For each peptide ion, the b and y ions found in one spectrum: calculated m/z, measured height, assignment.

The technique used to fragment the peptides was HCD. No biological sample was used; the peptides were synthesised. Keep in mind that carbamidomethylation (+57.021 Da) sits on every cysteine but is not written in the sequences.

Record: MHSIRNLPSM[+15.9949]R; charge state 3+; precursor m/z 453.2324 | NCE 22
175.1190;1 <y1>
253.6232;2 <y4²⁺>
269.1067;34 <b2>
313.1656;1 <b5²⁺>
356.1387;2 <b3>
370.1870;3 <b6²⁺>
426.7291;18 <b7²⁺>
445.2373;2 <y7²⁺>
501.7793;5 <y8²⁺>
506.2391;14 <y4>
545.2953;100 <y9²⁺>
613.8248;39 <y10²⁺>
852.4509;1 <b7>

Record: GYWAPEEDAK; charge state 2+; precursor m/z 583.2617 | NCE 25
218.1499;3 <y2>
221.0921;10 <b2>
333.1768;1 <y3>
344.6610;8 <y6²⁺>
407.1714;36 <b3>
462.2195;2 <y4>
473.2193;16 <y8²⁺>
478.2085;14 <b4>
591.2620;1 <y5>
688.3148;100 <y6>
759.3519;46 <y7>
945.4312;23 <y8>

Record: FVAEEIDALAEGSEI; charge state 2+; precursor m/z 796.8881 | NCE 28
132.1019;25 <y1>
247.1441;49 <b2>
261.1445;32 <y2>
405.1980;25 <y4>
447.2238;42 <b4>
534.2406;49 <y5>
576.2664;32 <b5>
605.2777;36 <y6>
689.3505;52 <b6>
718.3618;32 <y7>
875.4146;100 <b8>
988.4986;90 <b9>
1059.5356;45 <b10>

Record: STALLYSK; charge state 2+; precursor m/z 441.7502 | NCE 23
147.1128;2 <y1>
189.0870;36 <b2>
234.1448;5 <y2>
260.1241;5 <b3>
347.7103;3 <y6²⁺>
373.2082;5 <b4>
397.2082;13 <y3>
398.2342;5 <y7²⁺>
486.2922;2 <b5>
510.2922;25 <y4>
623.3763;31 <y5>
694.4134;100 <y6>
795.4611;4 <y7>

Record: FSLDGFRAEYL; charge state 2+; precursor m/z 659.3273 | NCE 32
132.1019;14 <y1>
235.1077;38 <b2>
295.1652;21 <y2>
412.2085;1 <b7²⁺>
463.2187;7 <b4>
512.2484;2 <b9²⁺>
651.3461;10 <y5>
823.4097;5 <b7>
855.4359;82 <y7>
894.4468;3 <b8>
970.4629;100 <y8>
1023.4894;41 <b9>
1083.5470;63 <y9>
1170.5790;40 <y10>
1186.5527;9 <b10>

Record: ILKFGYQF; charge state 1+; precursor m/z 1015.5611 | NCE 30
227.1754;16 <b2>
294.1448;29 <y2>
355.2704;30 <b3>
502.3388;100 <b4>
514.2296;8 <y4>
559.3602;38 <b5>
661.2980;23 <y5>
722.4236;53 <b6>
789.3930;100 <y6>
850.4822;45 <b7>
902.4771;23 <y7>

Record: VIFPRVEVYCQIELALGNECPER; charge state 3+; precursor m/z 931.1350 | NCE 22
175.1190;4 <y1>
401.2143;32 <y3>
523.2402;7 <y9²⁺>
561.2449;24 <y4>
579.7822;6 <y10²⁺>
690.2875;7 <y5>
696.3607;15 <b11²⁺>
752.9027;15 <b12²⁺>
804.3305;22 <y6>
817.4240;60 <b13²⁺>
861.3519;100 <y7>
873.9660;28 <b14²⁺>
909.4846;63 <b15²⁺>
966.0266;28 <b16²⁺>
974.4360;37 <y8>
994.5374;11 <b17²⁺>
1045.4731;27 <y9>
1051.5588;7 <b18²⁺>
1116.0801;11 <b19²⁺>
1158.5571;6 <y10>
1287.5997;12 <y11>
1391.7140;7 <b11>

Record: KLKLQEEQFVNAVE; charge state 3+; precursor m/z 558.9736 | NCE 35
148.0604;100 <y1>
242.1863;9 <b2>
247.1288;18 <y2>
370.2813;5 <b3>
435.2582;2 <b7²⁺>
483.3653;5 <b4>
499.2875;24 <b8²⁺>
572.8217;43 <b9²⁺>
611.4239;6 <b5>
622.3559;19 <b10²⁺>
679.3774;29 <b11²⁺>
714.8959;25 <b12²⁺>
740.4665;5 <b6>
869.5091;6 <b7>
997.5677;9 <b8>
1144.6361;7 <b9>
1243.7045;3 <b10>